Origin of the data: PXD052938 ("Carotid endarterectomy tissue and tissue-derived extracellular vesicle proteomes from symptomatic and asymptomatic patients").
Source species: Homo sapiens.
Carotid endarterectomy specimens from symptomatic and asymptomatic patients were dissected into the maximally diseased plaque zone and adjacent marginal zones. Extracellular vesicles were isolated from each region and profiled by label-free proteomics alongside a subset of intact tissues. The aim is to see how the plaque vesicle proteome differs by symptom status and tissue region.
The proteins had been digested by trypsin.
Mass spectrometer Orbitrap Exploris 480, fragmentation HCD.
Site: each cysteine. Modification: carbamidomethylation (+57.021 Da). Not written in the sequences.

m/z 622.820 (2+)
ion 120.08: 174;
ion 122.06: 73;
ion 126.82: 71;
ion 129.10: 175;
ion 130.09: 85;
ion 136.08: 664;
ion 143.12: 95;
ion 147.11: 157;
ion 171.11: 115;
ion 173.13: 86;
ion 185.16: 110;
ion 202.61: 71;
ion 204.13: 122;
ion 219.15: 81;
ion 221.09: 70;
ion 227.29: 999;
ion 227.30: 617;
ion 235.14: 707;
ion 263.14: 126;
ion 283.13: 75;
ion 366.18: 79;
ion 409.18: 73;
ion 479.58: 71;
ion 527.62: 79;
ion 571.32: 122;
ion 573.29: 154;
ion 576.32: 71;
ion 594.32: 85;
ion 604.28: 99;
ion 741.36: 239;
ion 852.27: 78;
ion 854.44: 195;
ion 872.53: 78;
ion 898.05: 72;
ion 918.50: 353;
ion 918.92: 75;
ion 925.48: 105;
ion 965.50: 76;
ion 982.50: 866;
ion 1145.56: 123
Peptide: VYGALM(+15.99)W(+3.99)SLGK
Est. probability: 0.85
Matched intensity: 58%
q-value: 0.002
Measured neutral mass: 1243.625 Da
Order not shown by the fragments: W7-L9
Peak annotations:
982.50  y9+
235.14  a2+
136.08  Y immonium
918.50  y9-CH4SO+
741.36  y6+
854.44  y7+
129.10  y1-H2O+
147.11  y1+
573.29  y10++
263.14  b2+
1145.56  y10+
204.13  y2+
171.11  internal-LG
925.48  y8+
143.12  internal-LG-CO
594.32  y5+
130.09  y1-NH3+
576.32  y5-H2O+
221.09  internal-YG